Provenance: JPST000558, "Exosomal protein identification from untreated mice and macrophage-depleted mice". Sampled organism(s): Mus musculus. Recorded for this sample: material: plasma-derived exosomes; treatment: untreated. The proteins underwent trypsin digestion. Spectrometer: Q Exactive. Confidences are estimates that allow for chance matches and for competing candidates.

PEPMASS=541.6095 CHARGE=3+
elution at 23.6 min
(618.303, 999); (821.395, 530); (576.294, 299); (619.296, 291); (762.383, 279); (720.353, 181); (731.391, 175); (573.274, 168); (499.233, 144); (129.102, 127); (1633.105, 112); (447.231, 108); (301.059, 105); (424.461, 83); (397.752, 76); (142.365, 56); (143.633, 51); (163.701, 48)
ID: WPGSAHQKLDDRGR (low, 60%)
Precursor neutral mass: 1621.807 Da
Ions assigned:
* 447.231 = y(12)^3+
* 499.233 = b(5)
* 618.303 = y(5)
* 731.391 = y(6)